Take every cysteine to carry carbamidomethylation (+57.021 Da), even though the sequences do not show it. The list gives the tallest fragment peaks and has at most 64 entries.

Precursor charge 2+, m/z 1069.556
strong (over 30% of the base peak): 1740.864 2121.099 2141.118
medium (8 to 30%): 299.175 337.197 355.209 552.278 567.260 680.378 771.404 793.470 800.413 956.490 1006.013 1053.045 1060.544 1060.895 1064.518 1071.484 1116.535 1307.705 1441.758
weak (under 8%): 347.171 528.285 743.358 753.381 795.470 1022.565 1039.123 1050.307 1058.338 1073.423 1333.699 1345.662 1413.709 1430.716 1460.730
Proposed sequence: QVAVFDTAFHQTIPVEAHK
Confidence in the match: 0.90
PTMs: none | Elemental formula: C98H148N26O28 | Explained intensity: 31% | Protein: Acetate kinase (ackA, A5FE24) | Location: 142-160 | Species: Flavobacterium johnsoniae | Residues the ladder does not order: Q1-A3, F5-H10, Q11-T12, P14-E16, A17-K19
Matched peaks:
ion	m/z
b3	299.175
y3-H2O	337.197
y3	355.209
b5-NH3	528.285
y6	680.378
b7-H2O	743.358
y7	793.470
y9	1022.565
prec-H2O^2+	1060.544
b10	1116.535
b12	1345.662
y15	1740.864

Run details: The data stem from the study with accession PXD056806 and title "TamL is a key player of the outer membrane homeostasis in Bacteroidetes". This sample is of Flavobacterium johnsoniae origin. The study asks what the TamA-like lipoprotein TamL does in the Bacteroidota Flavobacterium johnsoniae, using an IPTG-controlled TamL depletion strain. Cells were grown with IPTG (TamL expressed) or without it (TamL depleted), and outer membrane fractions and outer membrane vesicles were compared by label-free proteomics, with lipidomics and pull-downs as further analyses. Enzymatic digestion was performed using trypsin. Data acquired on timsTOF Pro.